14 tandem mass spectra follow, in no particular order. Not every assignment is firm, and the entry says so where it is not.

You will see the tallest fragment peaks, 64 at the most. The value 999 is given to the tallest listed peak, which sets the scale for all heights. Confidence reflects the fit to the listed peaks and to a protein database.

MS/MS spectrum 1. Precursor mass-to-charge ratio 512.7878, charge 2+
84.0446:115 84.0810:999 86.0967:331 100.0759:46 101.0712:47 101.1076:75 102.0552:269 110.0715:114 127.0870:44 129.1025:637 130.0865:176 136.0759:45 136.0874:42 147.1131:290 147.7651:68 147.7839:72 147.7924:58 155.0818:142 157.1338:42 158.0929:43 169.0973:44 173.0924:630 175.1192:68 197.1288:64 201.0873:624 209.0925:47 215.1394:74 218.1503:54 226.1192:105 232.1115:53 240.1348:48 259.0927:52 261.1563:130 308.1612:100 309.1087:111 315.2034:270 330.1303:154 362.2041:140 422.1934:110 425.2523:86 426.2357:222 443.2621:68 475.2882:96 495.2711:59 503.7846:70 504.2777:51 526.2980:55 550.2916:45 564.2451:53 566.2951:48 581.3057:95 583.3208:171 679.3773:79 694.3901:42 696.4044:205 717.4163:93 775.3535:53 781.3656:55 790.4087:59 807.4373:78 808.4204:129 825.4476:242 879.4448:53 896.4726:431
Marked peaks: -
ID: unassigned

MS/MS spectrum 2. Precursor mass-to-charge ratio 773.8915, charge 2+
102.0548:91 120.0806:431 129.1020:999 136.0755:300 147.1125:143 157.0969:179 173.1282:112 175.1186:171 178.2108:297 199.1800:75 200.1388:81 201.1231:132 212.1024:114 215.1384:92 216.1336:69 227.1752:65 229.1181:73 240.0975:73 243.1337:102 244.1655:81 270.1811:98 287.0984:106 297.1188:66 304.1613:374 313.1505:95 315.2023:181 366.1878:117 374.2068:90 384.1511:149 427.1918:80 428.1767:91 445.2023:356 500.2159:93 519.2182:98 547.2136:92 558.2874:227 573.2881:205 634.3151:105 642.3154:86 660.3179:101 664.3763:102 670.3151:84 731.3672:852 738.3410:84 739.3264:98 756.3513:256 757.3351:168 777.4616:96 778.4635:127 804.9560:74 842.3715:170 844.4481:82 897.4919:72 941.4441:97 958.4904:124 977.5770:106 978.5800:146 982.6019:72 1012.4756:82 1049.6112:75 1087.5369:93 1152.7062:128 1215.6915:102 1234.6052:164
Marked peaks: -
ID: no reliable match

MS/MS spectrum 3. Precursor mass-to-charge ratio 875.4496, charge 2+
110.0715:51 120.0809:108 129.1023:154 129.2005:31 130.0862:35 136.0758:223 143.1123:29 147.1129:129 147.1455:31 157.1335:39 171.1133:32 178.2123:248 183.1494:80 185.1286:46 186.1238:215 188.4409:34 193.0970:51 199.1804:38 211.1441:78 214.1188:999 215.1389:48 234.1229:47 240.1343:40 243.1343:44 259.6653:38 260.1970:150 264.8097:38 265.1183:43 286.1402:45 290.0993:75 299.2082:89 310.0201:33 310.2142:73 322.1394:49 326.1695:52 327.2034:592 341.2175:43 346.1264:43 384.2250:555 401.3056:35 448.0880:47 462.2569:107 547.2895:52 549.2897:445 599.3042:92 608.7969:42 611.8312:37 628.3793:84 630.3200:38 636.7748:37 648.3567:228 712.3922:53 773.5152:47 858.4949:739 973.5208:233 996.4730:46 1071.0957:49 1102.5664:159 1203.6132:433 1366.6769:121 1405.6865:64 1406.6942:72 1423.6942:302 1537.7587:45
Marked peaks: 147.1129 (y1) | 260.1970 (y2) | 462.2569 (y4) | 549.2897 (y5) | 648.3567 (y6) | 858.4949 (y8) | 973.5208 (y9) | 1102.5664 (y10) | 1203.6132 (y11) | 1366.6769 (y12) | 1423.6942 (y13) | 129.1023 (y1-H2O) | 130.0862 (y1-NH3) | 1405.6865 (y13-H2O) | 185.1286 (a2) | 171.1133 (LG internal) | 183.1494 (PI-CO internal) | 211.1441 (PI internal) | 265.1183 (YT internal) | 290.0993 (SSD internal) | 310.2142 (PIV internal) | 322.1394 (GYT internal) | 326.1695 (DPI internal) | 346.1264 (TED internal) | 599.3042 (PIVSSD internal) | 136.0758 (immonium Y) | 1406.6942 (y13-H2O isotope)
ID: [Acetyl]-GILGYTEDPIVSSDIK selected as M+1 (confidence 99%)
Formula: C78H125N17O28; Theoretical neutral mass: 1747.8880 Da; Order taken from the database: G1-L3, P9-I10, S13-D14

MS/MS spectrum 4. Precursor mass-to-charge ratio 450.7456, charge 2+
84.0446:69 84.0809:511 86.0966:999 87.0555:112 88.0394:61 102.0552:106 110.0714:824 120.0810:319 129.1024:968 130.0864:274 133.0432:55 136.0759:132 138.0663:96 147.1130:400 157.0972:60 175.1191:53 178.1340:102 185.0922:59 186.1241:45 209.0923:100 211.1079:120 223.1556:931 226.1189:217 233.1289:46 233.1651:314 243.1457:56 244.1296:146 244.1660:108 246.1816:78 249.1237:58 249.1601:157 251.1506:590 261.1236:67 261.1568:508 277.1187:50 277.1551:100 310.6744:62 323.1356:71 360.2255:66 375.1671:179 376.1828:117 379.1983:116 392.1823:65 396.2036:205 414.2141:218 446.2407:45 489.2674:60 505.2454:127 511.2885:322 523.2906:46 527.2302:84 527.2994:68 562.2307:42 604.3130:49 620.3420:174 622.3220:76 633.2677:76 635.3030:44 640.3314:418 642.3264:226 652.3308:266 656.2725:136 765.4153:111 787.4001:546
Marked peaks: 147.1130 (y1) | 261.1568 (y2) | 376.1828 (y3) | 185.0922 (b2) | 640.3314 (b6) | 129.1024 (y1-H2O) | 130.0864 (y1-NH3) | 243.1457 (y2-H2O) | 244.1296 (y2-NH3) | 622.3220 (b6-H2O) | 157.0972 (a2) | 84.0809 (immonium K-NH3) | 86.0966 (immonium L/I) | 87.0555 (immonium N)
ID: SPILNN[Deamidated]NK (confidence 85%); alternatively other (confidence 15%)
Formula: C38H65N11O14; Theoretical neutral mass: 899.4712 Da; Mass error: +6.0 ppm; Order taken from the database: S1-P2, I3-N5

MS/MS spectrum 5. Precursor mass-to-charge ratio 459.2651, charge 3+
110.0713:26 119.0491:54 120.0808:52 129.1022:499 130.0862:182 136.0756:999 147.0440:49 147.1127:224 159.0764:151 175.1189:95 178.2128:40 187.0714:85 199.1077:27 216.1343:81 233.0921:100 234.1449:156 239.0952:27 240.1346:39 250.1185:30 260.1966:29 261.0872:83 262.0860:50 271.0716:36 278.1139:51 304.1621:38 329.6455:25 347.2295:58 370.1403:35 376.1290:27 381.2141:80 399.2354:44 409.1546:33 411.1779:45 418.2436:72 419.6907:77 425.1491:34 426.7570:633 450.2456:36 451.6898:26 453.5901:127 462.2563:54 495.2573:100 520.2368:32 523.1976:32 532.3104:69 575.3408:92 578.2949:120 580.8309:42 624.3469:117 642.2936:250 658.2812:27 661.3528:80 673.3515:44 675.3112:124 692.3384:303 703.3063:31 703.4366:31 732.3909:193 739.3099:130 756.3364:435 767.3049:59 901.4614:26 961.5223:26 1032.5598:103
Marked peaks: -
ID: unassigned

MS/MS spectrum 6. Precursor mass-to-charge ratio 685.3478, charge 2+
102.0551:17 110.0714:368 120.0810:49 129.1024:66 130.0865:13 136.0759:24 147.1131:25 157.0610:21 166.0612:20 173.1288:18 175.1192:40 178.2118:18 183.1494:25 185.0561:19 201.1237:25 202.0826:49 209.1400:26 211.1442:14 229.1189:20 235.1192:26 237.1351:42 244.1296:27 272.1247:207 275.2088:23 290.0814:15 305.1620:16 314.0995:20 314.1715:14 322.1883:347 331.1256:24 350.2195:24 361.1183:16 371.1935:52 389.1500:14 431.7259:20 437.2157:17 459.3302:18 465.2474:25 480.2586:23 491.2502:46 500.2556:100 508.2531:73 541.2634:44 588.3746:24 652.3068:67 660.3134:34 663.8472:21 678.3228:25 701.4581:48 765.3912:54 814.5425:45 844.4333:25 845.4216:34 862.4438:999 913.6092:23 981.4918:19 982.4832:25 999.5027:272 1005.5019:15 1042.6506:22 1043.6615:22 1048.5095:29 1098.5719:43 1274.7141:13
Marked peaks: 175.1192 (y1) | 322.1883 (y2) | 437.2157 (y3) | 652.3068 (y5) | 765.3912 (y6) | 862.4438 (y7) | 431.7259 (y7++) | 999.5027 (y8) | 500.2556 (y8++) | 1098.5719 (y9) | 305.1620 (y2-NH3) | 844.4333 (y7-H2O) | 845.4216 (y7-NH3) | 981.4918 (y8-H2O) | 982.4832 (y8-NH3) | 491.2502 (y8-H2O++) | 173.1288 (IS-CO internal) | 183.1494 (PI-CO internal) | 201.1237 (IS internal) | 209.1400 (VH-CO internal) | 211.1442 (PI internal) | 235.1192 (HP internal) | 237.1351 (VH internal) | 331.1256 (SQD internal) | 350.2195 (IVH internal) | 541.2634 (PISQD internal) | 110.0714 (immonium H) | 120.0810 (immonium F)
ID: [Acetyl]-DIVHPISQDFR selected as M+1 (confidence 90%)
Formula: C61H93N17O19; Theoretical neutral mass: 1367.6834 Da; Order taken from the database: D1-I2, S7-Q8

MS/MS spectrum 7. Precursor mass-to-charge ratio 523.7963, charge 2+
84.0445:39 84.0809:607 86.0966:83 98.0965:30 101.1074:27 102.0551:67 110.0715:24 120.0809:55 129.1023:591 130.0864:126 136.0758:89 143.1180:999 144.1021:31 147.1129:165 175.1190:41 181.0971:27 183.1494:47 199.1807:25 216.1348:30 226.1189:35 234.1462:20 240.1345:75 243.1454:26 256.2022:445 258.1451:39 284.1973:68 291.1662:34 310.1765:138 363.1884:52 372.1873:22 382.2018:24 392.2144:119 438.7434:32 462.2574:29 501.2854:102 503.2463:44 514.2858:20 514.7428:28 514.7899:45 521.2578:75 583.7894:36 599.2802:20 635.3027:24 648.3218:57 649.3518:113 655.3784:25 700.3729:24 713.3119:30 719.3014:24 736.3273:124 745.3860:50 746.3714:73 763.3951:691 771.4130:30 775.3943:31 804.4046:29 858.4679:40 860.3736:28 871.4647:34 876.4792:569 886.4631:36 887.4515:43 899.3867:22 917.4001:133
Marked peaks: 147.1129 (y1) | 363.1884 (y3) | 763.3951 (y7) | 382.2018 (y7++) | 876.4792 (y8) | 438.7434 (y8++) | 284.1973 (b2) | 129.1023 (y1-H2O) | 130.0864 (y1-NH3) | 745.3860 (y7-H2O) | 746.3714 (y7-NH3) | 858.4679 (y8-H2O) | 143.1180 (a1) | 256.2022 (a2) | 514.7899 (prec-H2O++) | 84.0809 (immonium K-NH3) | 86.0966 (immonium L/I) | 101.1074 (immonium K)
ID: [Acetyl]-KIITDAN[Deamidated]TK (confidence 80%); alternatively other (confidence 20%)

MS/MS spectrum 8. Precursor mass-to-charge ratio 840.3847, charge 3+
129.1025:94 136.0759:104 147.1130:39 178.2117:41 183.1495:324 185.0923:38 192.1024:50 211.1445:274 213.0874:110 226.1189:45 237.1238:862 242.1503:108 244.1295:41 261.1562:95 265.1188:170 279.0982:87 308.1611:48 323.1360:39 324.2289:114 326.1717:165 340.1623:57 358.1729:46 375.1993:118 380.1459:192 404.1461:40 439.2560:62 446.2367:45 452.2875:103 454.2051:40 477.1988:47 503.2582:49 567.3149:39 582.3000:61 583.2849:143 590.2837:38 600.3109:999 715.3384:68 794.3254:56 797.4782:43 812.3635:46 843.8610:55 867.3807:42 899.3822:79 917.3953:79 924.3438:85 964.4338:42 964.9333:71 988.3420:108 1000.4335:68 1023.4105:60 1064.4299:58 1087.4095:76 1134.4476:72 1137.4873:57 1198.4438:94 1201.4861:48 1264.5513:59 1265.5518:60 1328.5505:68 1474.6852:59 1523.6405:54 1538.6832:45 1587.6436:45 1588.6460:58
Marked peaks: 147.1130 (y1) | 261.1562 (y2) | 375.1993 (y3) | 446.2367 (y4) | 503.2582 (y5) | 600.3109 (y6) | 715.3384 (y7) | 358.1729 (y7++) | 917.3953 (y9) | 1064.4299 (y10) | 1201.4861 (y11) | 1587.6436 (y15) | 794.3254 (y15++) | 843.8610 (y16++) | 964.4338 (y18++) | 265.1188 (b2) | 380.1459 (b3) | 477.1988 (b4) | 590.2837 (b5) | 129.1025 (y1-H2O) | 244.1295 (y2-NH3) | 583.2849 (y6-NH3) | 899.3822 (y9-H2O) | 1000.4335 (y10-CH4SO) | 1137.4873 (y11-CH4SO) | 1265.5518 (y12-CH4SO) | 1523.6405 (y15-CH4SO) | 237.1238 (a2) | 183.1495 (PI-CO internal) | 185.0923 (DP-CO internal) | 211.1445 (PI internal) | 213.0874 (DP internal) | 226.1189 (PGA internal) | 242.1503 (LQ internal) | 279.0982 (YD internal) | 324.2289 (PIL internal) | 326.1717 (DPI internal) | 340.1623 (PGAN internal) | 439.2560 (DPIL internal) | 452.2875 (PILQ internal) | 454.2051 (PGANN internal) | 136.0759 (immonium Y) | 964.9333 (y18++ isotope) | 1588.6460 (y15 isotope)
ID: TYDPILQVGSNQHM[Oxidation]SDDPGANNK selected as M+2 (confidence 99%)
Formula: C104H161N31O40S; Theoretical neutral mass: 2516.1238 Da; Order taken from the database: T1-Y2, L6-Q7, G9-Q12, S15-D16

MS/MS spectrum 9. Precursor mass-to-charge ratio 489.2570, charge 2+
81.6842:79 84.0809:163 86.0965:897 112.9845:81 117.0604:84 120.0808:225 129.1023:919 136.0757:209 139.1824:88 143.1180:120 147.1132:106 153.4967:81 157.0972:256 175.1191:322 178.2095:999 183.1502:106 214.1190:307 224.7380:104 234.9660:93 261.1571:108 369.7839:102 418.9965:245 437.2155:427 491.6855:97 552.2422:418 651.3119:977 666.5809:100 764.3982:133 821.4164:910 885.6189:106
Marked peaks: 175.1191 (y1) | 437.2155 (y3) | 552.2422 (y4) | 651.3119 (y5) | 764.3982 (y6) | 821.4164 (y7) | 86.0965 (immonium L/I) | 120.0808 (immonium F)
ID: [Acetyl]-IGIVDFDR selected as M+1 (confidence 90%)
Formula: C44H69N11O14; Theoretical neutral mass: 975.5025 Da; Order taken from the database: F6-D7

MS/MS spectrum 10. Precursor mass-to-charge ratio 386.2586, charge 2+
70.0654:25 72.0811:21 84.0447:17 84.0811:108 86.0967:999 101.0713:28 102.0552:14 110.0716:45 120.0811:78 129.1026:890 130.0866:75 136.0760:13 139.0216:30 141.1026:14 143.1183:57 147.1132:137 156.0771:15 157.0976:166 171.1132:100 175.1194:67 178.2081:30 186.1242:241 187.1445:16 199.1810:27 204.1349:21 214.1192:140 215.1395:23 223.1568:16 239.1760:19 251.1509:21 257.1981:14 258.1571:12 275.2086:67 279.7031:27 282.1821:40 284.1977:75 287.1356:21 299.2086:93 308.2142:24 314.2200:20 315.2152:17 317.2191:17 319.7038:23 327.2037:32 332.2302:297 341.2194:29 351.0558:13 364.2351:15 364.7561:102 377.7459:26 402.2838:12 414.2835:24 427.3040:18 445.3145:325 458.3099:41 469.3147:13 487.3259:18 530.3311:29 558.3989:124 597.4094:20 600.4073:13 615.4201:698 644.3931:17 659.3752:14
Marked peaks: 147.1132 (y1) | 275.2086 (y2) | 332.2302 (y3) | 445.3145 (y4) | 558.3989 (y5) | 279.7031 (y5++) | 129.1026 (y1-H2O) | 130.0866 (y1-NH3) | 257.1981 (y2-H2O) | 314.2200 (y3-H2O) | 427.3040 (y4-H2O) | 284.1977 (LIG internal) | 299.2086 (IGK internal) | 84.0811 (immonium K-NH3) | 86.0967 (immonium L/I)
ID: [Acetyl]-GILIGKK selected as M+1 (confidence 90%)
Formula: C36H67N9O9; Theoretical neutral mass: 769.5062 Da; Order taken from the database: G1-I2

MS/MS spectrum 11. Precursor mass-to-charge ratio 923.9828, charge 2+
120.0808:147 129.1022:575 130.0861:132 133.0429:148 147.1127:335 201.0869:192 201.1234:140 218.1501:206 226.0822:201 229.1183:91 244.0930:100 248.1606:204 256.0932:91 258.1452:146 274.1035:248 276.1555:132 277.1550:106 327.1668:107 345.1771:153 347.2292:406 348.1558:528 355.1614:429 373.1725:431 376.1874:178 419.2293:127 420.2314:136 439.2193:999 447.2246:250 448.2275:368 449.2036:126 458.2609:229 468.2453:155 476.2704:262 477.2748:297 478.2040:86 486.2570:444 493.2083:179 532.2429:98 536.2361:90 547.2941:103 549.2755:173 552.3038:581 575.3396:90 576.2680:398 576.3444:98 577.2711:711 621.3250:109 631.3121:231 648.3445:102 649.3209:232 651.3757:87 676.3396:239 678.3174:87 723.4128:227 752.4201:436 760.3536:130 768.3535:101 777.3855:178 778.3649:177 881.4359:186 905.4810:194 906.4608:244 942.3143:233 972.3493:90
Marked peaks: -
ID: none found

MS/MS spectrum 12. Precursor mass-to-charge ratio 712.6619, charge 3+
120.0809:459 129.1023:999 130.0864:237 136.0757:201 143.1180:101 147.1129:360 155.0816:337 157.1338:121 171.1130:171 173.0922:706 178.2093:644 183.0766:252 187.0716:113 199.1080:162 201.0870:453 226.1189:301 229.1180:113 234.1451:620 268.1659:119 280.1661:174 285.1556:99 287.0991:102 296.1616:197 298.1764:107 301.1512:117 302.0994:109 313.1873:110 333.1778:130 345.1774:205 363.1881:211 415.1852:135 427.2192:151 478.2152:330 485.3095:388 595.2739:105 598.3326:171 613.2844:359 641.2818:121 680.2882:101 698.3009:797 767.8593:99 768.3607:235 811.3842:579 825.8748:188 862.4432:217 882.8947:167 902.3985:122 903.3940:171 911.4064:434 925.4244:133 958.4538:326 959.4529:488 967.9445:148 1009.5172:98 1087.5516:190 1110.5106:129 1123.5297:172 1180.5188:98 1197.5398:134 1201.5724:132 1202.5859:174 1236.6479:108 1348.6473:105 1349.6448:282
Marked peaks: -
ID: not identified

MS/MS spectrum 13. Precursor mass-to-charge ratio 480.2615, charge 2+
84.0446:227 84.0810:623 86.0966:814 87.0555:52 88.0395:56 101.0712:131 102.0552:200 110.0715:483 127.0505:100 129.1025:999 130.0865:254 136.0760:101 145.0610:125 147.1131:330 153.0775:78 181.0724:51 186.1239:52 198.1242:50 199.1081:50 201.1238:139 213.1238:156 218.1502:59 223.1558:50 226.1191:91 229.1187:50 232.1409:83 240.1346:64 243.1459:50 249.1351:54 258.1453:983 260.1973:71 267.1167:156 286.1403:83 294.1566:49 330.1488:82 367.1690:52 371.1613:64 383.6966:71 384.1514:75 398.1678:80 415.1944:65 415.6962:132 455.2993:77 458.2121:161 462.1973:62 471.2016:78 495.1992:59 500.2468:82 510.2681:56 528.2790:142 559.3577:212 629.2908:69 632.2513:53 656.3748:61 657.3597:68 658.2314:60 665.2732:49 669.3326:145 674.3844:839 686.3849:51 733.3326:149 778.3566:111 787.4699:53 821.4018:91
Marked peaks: -
ID: no peptide assigned

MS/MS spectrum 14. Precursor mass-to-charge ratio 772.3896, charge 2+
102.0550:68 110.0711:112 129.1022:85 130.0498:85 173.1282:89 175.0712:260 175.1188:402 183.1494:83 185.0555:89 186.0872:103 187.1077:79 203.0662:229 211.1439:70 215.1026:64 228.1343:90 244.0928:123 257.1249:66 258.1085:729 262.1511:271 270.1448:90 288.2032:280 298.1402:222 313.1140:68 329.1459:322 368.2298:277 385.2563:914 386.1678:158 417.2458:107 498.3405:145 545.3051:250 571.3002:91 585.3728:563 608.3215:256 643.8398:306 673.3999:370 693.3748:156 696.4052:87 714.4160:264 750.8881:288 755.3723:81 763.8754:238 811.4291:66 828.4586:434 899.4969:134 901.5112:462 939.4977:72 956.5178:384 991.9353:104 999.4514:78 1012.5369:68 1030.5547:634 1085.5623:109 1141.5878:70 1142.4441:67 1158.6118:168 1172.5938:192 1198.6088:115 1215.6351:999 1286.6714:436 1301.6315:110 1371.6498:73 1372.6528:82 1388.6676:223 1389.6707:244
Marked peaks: 175.1188 (y1) | 288.2032 (y2) | 417.2458 (y3) | 545.3051 (y4) | 673.3999 (y5) | 901.5112 (y7) | 1030.5547 (y8) | 1158.6118 (y9) | 1215.6351 (y10) | 608.3215 (y10++) | 1286.6714 (y11) | 643.8398 (y11++) | 693.3748 (y12++) | 1012.5369 (y8-H2O) | 1141.5878 (y9-NH3) | 571.3002 (y9-NH3++) | 1198.6088 (y10-NH3) | 130.0498 (a1) | 228.1343 (VAG internal) | 257.1249 (AGQ internal) | 386.1678 (AGQE internal) | 102.0550 (immonium E)
ID: [Acetyl]-DVAGQEEVKQELR selected as M+1 (confidence 99%)
Formula: C64H107N19O25; Theoretical neutral mass: 1541.7686 Da; Order taken from the database: E7-V8

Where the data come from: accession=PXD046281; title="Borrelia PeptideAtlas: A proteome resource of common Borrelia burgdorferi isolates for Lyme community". In terms of species, the sample is from Borreliella burgdorferi. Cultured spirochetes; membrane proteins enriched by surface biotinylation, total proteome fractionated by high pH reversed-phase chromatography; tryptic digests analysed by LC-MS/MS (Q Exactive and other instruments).